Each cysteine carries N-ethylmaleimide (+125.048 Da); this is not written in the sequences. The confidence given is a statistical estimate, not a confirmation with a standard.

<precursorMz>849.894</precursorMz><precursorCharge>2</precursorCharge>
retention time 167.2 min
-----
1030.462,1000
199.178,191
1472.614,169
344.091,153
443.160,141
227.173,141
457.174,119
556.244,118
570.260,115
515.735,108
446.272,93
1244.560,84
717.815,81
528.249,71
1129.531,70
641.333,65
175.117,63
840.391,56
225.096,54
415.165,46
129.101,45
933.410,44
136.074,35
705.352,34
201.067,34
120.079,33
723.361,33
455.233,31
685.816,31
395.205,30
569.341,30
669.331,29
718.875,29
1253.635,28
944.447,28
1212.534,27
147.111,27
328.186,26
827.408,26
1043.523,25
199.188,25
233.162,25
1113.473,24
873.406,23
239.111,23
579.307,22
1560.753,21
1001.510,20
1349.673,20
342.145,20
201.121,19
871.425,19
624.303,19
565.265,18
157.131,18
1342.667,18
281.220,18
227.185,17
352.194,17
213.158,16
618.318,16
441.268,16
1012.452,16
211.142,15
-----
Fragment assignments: y1 175.117; y4 446.272; y6 618.318; y7 705.352; y8 933.410; y9 1030.462; y9^2 515.735; y10 1129.531; y10^2 565.265; y11 1244.560; y12 1472.614; b2 227.173; b3 455.233; b4 570.260; b5 669.331; y9-H2O 1012.452; a2 199.178; a5 641.333; internal CD 344.091; internal CDV 443.160; internal LCD 457.174; internal LCDV 556.244
Top hit: ILCDVPCSGDGTLR [99%]
Mods: only the fixed ones; Calculated monoisotopic mass: 1697.7753 Da; Cleavages seen: 9 of 13; Protein match: tRNA (cytosine(34)-C(5))-methyltransferase (Nsun2, Q9W4M9); Location: 267-280; Organism: Drosophila melanogaster; Observed mass: 1697.773 Da; Stretches of unproven order: G9-D10, G11-L13

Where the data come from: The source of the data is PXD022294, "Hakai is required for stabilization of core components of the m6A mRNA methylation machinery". organism=Drosophila melanogaster. Sample details: strain: S2R+; material: cells; genotype: control knockdown (lacZ dsRNA). Enzymatic digestion was performed using trypsin. Spectra from Q Exactive Plus, fragmentation method HCD.